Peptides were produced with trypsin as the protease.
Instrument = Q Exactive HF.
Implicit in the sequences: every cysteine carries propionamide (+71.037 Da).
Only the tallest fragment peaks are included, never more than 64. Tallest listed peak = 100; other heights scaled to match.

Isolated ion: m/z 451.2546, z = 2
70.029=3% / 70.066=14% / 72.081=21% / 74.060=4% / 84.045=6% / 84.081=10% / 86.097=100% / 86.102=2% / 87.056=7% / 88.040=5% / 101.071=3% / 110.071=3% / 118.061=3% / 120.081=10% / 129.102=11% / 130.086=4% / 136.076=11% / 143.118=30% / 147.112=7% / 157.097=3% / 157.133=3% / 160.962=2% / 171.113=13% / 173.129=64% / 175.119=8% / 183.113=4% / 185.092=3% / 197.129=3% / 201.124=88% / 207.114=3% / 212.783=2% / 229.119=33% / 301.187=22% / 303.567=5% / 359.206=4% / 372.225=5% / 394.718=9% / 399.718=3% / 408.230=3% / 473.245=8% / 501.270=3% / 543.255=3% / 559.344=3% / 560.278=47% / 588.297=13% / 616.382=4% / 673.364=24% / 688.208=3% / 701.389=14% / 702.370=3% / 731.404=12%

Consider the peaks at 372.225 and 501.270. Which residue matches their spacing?
The difference is 129.045, which corresponds to glutamate (E), residue mass 129.043.

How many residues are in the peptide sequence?
Length: 9 residues.

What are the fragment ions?
147.112 [y1]; 301.187 [y3]; 372.225 [y4]; 501.270 [y5]; 588.297 [y6]; 701.389 [y7]; 201.124 [b2]; 129.102 [y1-H2O]; 130.086 [y1-NH3]; 183.113 [b2-H2O]; 173.129 [a2]; 70.066 [immonium P]; 84.045 [immonium E-H2O]; 84.081 [immonium K-NH3]; 86.097 [immonium L/I]

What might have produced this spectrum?
SILSEAPGK
Confidence: secure, 99%
Runners-up: none

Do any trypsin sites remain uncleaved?
No missed sites.

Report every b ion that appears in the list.
b2.

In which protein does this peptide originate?
Mitochondrial ubiquitin ligase activator of NFKB 1 (MUL1, E1BGD5), residues 53 to 61.

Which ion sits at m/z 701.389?
Identity of m/z 701.389: y7 - the last 7 residues (LSEAPGK), charge 1+.